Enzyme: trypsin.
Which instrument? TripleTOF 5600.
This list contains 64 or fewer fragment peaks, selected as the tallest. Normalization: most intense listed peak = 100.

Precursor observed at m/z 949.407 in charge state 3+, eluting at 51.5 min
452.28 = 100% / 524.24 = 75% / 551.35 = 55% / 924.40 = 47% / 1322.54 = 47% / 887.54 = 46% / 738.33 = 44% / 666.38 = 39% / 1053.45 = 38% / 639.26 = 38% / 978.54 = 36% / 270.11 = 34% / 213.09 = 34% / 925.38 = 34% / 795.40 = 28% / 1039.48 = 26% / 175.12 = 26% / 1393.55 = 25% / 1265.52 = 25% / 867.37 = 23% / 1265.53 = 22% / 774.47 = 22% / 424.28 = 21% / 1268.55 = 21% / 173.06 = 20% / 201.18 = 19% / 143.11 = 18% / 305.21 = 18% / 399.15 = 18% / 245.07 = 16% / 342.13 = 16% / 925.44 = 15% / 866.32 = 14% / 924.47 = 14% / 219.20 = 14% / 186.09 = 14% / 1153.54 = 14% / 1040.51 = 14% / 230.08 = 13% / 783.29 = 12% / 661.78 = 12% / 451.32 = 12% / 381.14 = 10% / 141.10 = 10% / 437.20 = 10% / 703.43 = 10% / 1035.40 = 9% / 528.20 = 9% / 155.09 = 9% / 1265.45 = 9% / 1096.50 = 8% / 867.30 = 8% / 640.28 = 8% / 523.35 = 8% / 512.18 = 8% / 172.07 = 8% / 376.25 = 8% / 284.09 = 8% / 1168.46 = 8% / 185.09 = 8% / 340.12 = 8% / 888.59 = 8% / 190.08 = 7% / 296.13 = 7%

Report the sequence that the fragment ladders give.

A neutral mass of 2845.199 Da follows from the precursor at m/z 949.407 with charge 3+.

The y series is read from the C-terminus and starts from water plus a proton (19.018):
y1 175.12: +156.10 = R
y3 437.20: +262.08 = a gap that may be C(+45.99) + L/I, or D + F, or D + M(+15.99), or M + M (this step gives no order)
y4 524.24: +87.04 = S
y5 639.26: +115.02 = D
y6 738.33: +99.07 = V
y7 867.37: +129.04 = E
y8 924.40: +57.03 = G
y9 1053.45: +129.05 = E
y10 1168.46: +115.01 = D
y11 1265.52: +97.06 = P
y12 1322.54: +57.02 = G
Taking the last y ion from MH+ leaves 1523.67 = a gap, left open

b series | from N-terminus | start H+ (1.007):
b1 452.28: +451.27 = F with the terminal +304.21
b2 551.35: +99.07 = V
b3 666.38: +115.03 = D
b4 795.40: +129.02 = E
b6 1039.48: +244.08 = a gap that may be D + E, or M(+15.99) + P (this step gives no order)
b7 1096.50: +57.02 = G
b8 1153.54: +57.04 = G
b9 1268.55: +115.01 = D

Given the precursor mass, the b ion at 1268.55 and the y ion at 1322.54 break bonds that are 256.12 apart: a gap consistent with Q + Q

Combined: [+304.2054]-FVDE<244.08>GGD<256.12>GPDEGEVDS<262.08>R. These steps give only the mass of each gap.

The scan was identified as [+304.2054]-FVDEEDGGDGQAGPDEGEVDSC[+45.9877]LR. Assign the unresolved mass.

244.08: ED, 244.070 by calculation
256.12: GQA, 256.117 by calculation
262.08: C[+45.9877]L, 262.081 by calculation
Total: 2845.196 Da calculated, 2845.199 Da from the precursor.

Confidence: high, 99%
Fragment annotation: internal DG (173.06), y1 (175.12), internal PD-28 (185.09), internal GQ (186.09), internal PD (213.09), internal DGG (230.08), internal GPD (270.11), internal GPDE (399.15), a1 (424.28), y3 (437.20), b1 (452.28), a2 (523.35), y4 (524.24), internal PDEGE (528.20), b2 (551.35), y5 (639.26), y12(2+) (661.78), b3 (666.38), y6 (738.33), b4 (795.40), y7 (867.37), y8 (924.40), b5 (924.47), y9-18 (1035.40), b6 (1039.48), y9 (1053.45), b7 (1096.50), b8 (1153.54), y10 (1168.46), y11 (1265.52), b9 (1268.55), y12 (1322.54), y13 (1393.55)